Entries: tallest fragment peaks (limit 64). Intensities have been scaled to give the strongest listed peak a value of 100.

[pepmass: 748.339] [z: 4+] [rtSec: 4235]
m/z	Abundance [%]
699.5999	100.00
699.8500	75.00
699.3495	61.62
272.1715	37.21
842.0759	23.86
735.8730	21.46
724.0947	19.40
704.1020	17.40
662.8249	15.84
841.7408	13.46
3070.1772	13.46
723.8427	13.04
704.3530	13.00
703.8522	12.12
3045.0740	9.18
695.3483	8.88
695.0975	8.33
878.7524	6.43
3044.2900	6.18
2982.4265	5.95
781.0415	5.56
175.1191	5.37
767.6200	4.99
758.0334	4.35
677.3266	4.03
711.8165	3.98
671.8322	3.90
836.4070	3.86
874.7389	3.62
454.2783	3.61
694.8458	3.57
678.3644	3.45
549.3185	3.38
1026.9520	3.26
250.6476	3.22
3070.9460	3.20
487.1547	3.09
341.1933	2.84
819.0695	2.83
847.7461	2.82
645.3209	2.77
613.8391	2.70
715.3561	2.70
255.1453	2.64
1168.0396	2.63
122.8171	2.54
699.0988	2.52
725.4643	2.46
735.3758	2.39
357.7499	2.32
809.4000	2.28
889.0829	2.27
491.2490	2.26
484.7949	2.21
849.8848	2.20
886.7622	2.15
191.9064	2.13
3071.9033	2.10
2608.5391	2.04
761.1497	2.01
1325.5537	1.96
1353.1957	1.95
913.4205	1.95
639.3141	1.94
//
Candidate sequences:
1) [+304.2071]-RPLAPEEEEDAGC[+57.0215]RDLES[+79.9663]LS[+79.9663]PR (99%)
From protein: Protein FAM131B (Fam131b, Q3TY60)
Species: Mus musculus
Observed mass: 2989.327 Da
Order taken from the database: R1-E6, A11-D15, L16-E17, S18-S20
Fragment annotation:
ion	m/z
y_2	272.1715
b_10^2	735.8730
p-98^4 13C	724.0947
p-98^4	723.8427
y_1	175.1191
b_17^3	758.0334
b_15^3	677.3266
y_12-98^2	711.8165
y_4-98	454.2783
b_9^2	678.3644
b_7^2	549.3185
y_3-98	341.1933
b_8^2	613.8391
y_2-17	255.1453
b_4-17	725.4643
b_6^2	484.7949

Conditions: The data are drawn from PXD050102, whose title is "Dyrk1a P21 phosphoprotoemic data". The origin of the sample is Mus musculus. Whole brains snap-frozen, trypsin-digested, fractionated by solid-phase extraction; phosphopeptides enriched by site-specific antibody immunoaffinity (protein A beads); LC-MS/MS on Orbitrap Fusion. Sample details: material: whole brain; time: postnatal day 21; extract: phosphopeptide immunoaffinity enrichment. Proteolysis was carried out with trypsin. Acquisition: HCD on Orbitrap Fusion.